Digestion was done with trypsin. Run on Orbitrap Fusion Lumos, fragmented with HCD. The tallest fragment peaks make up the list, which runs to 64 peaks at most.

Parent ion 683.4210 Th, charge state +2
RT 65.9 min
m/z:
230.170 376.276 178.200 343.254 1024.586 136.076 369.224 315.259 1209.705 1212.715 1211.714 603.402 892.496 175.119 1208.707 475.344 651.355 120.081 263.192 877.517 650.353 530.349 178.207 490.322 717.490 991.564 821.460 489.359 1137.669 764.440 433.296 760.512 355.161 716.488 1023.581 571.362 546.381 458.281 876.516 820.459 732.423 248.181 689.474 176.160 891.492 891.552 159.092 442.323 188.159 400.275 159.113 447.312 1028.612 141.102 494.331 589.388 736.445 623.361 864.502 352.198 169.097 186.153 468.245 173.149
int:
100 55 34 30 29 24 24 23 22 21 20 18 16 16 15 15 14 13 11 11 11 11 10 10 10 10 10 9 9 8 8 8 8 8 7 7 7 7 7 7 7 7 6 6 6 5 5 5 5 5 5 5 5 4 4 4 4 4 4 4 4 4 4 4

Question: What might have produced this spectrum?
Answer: [TMT6plex]-IFC[Carbamidomethyl]LGAVK[TMT6plex]
Reliability: 99%
Lower-ranked matches: none

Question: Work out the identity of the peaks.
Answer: 120.081 (imm. F), 230.170 (tag ion), 315.259 (a1), 343.254 (b1), 376.276 (y1), 475.344 (y2), 490.322 (b2), 546.381 (y3), 603.402 (y4), 650.353 (b3), 716.488 (y5), 820.459 (b5), 876.516 (y6), 891.492 (b6), 1023.581 (y7)

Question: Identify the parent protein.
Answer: Nicotinamide N-methyltransferase (Nnmt, O55239), residues 48 to 55.

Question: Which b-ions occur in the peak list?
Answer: b1, b2, b3, b5 and b6.

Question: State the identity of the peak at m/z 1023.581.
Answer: The ion y7 accounts for m/z 1023.581: the last 7 residues (FCLGAVK), charge 1+.